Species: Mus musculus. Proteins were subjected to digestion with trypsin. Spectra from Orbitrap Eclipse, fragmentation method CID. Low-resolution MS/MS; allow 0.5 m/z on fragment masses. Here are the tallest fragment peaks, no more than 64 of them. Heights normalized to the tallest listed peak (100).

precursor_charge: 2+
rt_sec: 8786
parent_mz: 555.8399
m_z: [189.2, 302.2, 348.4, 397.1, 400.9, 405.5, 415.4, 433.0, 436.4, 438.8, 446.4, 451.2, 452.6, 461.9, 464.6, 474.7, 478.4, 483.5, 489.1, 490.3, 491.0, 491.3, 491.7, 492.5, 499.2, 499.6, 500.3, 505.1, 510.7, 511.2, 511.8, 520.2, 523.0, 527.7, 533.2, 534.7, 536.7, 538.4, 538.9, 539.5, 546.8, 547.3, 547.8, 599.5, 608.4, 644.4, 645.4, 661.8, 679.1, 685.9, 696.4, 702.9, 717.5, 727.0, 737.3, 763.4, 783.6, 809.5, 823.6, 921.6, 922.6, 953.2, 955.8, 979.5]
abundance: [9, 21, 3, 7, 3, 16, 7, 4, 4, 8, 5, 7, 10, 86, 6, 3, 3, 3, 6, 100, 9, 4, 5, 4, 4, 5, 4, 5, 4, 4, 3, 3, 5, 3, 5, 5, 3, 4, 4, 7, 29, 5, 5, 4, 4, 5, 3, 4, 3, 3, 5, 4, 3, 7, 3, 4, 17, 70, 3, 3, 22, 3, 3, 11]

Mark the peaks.
189.2 y2
302.2 y3
415.4 y4
696.4 b3
809.5 b4
922.6 b5
979.5 b6
546.8 parent-H2O++

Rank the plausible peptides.
[+304.2071]-LDYILGL
Probability: 98%
Alternatives: -